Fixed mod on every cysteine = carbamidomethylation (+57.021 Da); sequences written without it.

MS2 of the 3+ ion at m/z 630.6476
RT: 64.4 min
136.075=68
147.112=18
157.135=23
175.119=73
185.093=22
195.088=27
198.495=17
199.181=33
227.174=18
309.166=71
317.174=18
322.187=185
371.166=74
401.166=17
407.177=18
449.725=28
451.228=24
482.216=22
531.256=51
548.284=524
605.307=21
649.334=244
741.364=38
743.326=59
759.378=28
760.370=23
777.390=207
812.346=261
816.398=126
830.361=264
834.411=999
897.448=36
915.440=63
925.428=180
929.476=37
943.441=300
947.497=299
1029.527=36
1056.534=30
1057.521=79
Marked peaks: 834.411 [y7] | 548.284 [y4] | 943.441 [b9] | 947.497 [y8] | 830.361 [b8] | 812.346 [b8-H2O] | 649.334 [y5] | 777.390 [y6] | 322.187 [y2] | 925.428 [b9-H2O] | 816.398 [y7-H2O] | 175.119 [y1] | 743.326 [b7] | 531.256 [y4-NH3] | 929.476 [y8-H2O] | 199.181 [internal-LL-CO] | 1056.534 [b10] | 759.378 [y6-H2O] | 195.088 [b2] | 451.228 [y3] | 760.370 [y6-NH3] | 482.216 [b4] | 227.174 [internal-LL]
Best candidate: HGPW(kyn)FGGSLLGQTPEFR
Estimated confidence: 0.85
Theoretical neutral mass: 1888.9220 Da
Precursor error: -0.6 ppm
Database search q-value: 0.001
Protein's organism: Sordaria macrospora

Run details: Biological source: Sordaria macrospora. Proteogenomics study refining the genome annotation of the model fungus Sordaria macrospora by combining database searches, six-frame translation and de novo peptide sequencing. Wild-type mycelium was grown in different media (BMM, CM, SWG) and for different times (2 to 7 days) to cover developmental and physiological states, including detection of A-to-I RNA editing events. Recorded for this sample: strain: R19027 (wild type); genotype: wild type; genome: PRJNA391581; material: mycelium; time: 7 days; medium: BMM liquid medium; method: trypsin digestion, pH 8. The enzyme used for digestion was trypsin.